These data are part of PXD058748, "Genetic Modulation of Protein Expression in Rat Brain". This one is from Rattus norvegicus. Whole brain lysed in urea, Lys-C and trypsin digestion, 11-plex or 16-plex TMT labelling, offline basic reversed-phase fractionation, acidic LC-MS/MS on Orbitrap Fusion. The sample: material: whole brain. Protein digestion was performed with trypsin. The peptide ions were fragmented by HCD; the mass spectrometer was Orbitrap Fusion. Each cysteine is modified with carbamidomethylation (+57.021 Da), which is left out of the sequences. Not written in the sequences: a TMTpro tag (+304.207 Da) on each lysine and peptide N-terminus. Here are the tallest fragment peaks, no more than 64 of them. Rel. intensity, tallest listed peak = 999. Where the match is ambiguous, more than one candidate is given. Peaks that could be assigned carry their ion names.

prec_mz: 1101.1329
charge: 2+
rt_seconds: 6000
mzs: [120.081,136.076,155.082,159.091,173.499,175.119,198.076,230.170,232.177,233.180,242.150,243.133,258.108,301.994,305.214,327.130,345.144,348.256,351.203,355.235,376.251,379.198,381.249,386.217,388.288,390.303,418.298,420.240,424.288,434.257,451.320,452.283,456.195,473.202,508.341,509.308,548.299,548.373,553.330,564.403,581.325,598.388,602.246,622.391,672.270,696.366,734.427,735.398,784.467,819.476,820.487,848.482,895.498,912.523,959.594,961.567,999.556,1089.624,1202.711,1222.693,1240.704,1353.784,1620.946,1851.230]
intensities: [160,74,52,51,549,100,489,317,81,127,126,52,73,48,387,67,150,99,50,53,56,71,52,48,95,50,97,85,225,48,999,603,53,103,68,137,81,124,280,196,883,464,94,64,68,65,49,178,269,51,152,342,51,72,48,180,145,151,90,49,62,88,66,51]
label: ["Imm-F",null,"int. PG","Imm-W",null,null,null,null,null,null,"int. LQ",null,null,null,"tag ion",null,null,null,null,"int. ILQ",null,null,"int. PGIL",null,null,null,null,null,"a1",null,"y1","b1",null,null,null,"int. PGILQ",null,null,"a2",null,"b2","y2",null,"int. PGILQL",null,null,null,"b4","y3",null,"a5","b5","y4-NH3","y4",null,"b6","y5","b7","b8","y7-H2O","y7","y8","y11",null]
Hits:
* FEPGILQLSQWFK, probability 0.99
Mods: only the fixed ones | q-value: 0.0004 | Precursor neutral mass: 2200.251 Da | Residues whose order the peaks leave open: P3-G4